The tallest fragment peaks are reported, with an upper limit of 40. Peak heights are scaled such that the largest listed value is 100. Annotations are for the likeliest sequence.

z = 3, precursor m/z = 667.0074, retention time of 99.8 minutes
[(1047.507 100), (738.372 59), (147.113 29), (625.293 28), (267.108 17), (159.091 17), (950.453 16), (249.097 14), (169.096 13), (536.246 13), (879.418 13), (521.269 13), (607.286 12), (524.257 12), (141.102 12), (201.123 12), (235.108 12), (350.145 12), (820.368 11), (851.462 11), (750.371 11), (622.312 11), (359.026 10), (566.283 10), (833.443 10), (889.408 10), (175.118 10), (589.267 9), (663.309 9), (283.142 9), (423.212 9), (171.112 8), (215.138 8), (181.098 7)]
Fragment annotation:
- 141.102: int(PA-CO)
- 147.113: y1
- 159.091: Imm-W
- 169.096: int(PA)
- 201.123: int(TV)
- 215.138: int(LT)
- 249.097: b2-H2O
- 267.108: b2
- 350.145: b3-H2O
- 521.269: y4
- 524.257: y9++
- 536.246: b5-H2O
- 607.286: b6-H2O
- 622.312: y5
- 625.293: b6
- 738.372: b7
- 750.371: y6
- 833.443: b8-H2O
- 851.462: b8
- 879.418: y7
- 950.453: y8
- 1047.507: y9
Best match: EHTVSALLTPAEQTSTWK
Confidence: 0.99
Modified residues: none
Theoretical neutral mass: 1998.0058 Da
Error: -2.7 ppm
Matched intensity: 79%
Backbone bonds with an ion: 11 of 17
Observed mass: 1998.000 Da
Specificity: one end was not made by the enzyme

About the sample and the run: Digestion was done with trypsin. For these measurements the instrument was Q Exactive Plus.